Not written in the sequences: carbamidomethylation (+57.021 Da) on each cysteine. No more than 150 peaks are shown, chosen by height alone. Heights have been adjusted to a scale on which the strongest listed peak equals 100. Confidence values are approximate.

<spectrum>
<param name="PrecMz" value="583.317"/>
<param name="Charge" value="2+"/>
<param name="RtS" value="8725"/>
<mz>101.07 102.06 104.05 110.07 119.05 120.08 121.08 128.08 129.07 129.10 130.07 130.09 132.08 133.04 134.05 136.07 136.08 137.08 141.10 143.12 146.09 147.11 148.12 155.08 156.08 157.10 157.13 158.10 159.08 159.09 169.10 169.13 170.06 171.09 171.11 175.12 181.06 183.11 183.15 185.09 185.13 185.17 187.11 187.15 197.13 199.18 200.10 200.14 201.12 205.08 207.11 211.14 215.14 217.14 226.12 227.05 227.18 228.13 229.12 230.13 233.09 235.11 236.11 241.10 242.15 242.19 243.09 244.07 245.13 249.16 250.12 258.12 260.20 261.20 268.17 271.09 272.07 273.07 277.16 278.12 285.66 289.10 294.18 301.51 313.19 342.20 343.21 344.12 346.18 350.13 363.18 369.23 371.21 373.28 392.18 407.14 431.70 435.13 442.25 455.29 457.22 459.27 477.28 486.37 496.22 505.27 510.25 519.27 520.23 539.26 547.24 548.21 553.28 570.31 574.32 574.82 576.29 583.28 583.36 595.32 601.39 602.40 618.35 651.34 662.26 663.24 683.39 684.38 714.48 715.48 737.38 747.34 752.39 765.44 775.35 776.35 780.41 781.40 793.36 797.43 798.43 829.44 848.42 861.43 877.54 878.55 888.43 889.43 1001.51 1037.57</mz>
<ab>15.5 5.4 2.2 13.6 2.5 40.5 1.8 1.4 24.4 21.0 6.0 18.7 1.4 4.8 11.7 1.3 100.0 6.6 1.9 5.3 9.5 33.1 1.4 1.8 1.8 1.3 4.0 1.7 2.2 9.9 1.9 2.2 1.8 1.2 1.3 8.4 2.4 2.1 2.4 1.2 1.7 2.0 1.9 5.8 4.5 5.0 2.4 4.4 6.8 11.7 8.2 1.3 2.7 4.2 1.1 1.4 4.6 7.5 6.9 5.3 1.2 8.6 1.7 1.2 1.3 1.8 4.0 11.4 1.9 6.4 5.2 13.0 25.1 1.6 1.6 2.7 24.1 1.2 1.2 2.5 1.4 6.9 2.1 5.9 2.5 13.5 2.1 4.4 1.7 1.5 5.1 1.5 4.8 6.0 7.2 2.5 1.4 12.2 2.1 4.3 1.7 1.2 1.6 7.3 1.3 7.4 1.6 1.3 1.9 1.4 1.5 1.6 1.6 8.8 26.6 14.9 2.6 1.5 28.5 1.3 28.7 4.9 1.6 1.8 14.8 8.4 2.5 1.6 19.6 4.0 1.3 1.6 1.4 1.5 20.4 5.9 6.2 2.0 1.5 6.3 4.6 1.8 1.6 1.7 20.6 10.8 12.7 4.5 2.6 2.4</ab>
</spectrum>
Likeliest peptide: QCYIDLIIK (almost certain)
Chemical formula: C53H88N12O15S
Monoisotopic mass: 1164.6213 Da
Matched intensity: 56%
Residues whose order the peaks leave open: none
Fragment matches:
  136.08 immonium Y
  147.11 y1
  601.39 y5
  574.32 prec-H2O²⁺
  260.20 y2
  272.07 b2-NH3
  129.10 y1-H2O
  877.54 y7
  775.35 b6-H2O
  714.48 y6
  130.09 y1-NH3
  101.07 a1
  574.82 prec-H2O²⁺ isotope
  662.26 b5-H2O
  342.20 int IDL
  888.43 b7-H2O
  435.13 b3-NH3
  878.55 y7 isotope
  663.24 b5-NH3
  505.27 int YIDL
  486.37 y4
  392.18 int YID
  229.12 int ID
  289.10 b2
  201.12 int ID-CO
  137.08 immonium Y isotope
  249.16 int YI-CO
  373.28 y3
  776.35 b6-H2O isotope
  199.18 int LI-CO
  602.40 y5 isotope
  133.04 immonium C(cam)
  227.18 int LI
  455.29 int IDLI
  715.48 y6 isotope
  271.09 b2-H2O
  1001.51 b8-H2O
  1037.57 y8
  343.21 int IDL isotope
  242.19 y2-H2O
  548.21 b4-NH3
  261.20 y2 isotope
  793.36 b6
  148.12 y1 isotope
  277.16 int YI
  273.07 b2-NH3 isotope

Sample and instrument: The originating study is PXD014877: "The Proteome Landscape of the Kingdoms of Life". Experimental condition: organism: Gallus gallus; fraction: high-pH fraction 7. Proteins were digested with trypsin. The instrument was Q Exactive, and the fragmentation method was HCD.